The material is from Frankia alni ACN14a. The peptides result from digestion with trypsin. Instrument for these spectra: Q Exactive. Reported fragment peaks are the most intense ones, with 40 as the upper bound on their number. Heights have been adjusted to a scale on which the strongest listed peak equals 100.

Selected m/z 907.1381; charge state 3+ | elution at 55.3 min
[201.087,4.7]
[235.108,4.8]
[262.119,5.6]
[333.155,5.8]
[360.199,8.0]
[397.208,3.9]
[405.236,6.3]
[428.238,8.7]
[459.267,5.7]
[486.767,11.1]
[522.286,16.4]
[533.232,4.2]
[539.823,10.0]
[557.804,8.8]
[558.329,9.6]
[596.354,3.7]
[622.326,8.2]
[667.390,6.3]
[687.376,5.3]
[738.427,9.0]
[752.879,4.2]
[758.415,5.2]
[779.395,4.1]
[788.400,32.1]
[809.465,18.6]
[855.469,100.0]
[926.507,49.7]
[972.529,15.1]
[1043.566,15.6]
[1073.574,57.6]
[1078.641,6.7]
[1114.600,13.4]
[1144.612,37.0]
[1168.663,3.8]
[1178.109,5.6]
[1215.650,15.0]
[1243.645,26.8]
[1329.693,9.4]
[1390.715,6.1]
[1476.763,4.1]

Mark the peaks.
* 360.199 = y3+
* 459.267 = y4+
* 687.376 = y6+
* 758.415 = y7+
* 855.469 = y8+
* 428.238 = y8++
* 926.507 = y9+
* 1073.574 = y10+
* 1144.612 = y11+
* 1215.650 = y12+
* 1329.693 = y13+
* 1476.763 = y14+
* 596.354 = b5+
* 667.390 = b6+
* 738.427 = b7+
* 809.465 = b8+
* 405.236 = b8++
* 972.529 = b9+
* 486.767 = b9++
* 1043.566 = b10+
* 522.286 = b10++
* 1114.600 = b11+
* 557.804 = b11++
* 1243.645 = b12+
* 622.326 = b12++
* 1390.715 = b13+
* 752.879 = b14++
* 788.400 = b15++
* 779.395 = b15-H2O++
* 201.087 = internal AE
* 235.108 = internal AY
* 262.119 = internal FN
* 333.155 = internal FNA
* 397.208 = internal PAEV

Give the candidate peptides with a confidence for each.
RTPQLAAAYAAEFNAAFAPAEVVGQR (very high, 99%)